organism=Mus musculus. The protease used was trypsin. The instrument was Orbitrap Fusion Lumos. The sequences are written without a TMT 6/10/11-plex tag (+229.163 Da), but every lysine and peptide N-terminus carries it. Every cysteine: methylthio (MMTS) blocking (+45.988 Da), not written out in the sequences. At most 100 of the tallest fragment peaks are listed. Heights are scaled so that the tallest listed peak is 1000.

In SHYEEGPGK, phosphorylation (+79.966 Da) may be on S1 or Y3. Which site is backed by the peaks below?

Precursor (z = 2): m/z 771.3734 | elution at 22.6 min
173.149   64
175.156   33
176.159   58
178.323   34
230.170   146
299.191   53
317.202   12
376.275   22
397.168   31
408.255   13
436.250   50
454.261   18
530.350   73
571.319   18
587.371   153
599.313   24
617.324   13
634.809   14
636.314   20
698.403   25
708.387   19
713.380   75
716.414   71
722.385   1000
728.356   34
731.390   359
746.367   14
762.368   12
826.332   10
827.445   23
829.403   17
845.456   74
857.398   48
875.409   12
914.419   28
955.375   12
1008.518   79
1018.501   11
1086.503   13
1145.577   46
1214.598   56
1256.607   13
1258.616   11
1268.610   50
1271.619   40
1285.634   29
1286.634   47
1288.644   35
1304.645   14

The assignment to S1 agrees with b(1) at 397.168, y(7) at 1008.518 and y(8) at 1145.577, while the assignment to Y3 does not. S[Phospho]HYEEGPGK, modified at S1.

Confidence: near certain
Annotation:
| m/z | ion |
|---|---|
| 230.170 | whole tag |
| 376.275 | y(1) |
| 397.168 | b(1) |
| 436.250 | b(2)-H3PO4 |
| 530.350 | y(3) |
| 587.371 | y(4) |
| 599.313 | b(3)-H3PO4 |
| 698.403 | y(5)-H2O |
| 716.414 | y(5) |
| 722.385 | p-H3PO4++ |
| 728.356 | b(4)-H3PO4 |
| 762.368 | p-H2O++ |
| 826.332 | b(4) |
| 827.445 | y(6)-H2O |
| 845.456 | y(6) |
| 857.398 | b(5)-H3PO4 |
| 914.419 | b(6)-H3PO4 |
| 955.375 | b(5) |
| 1008.518 | y(7) |
| 1145.577 | y(8) |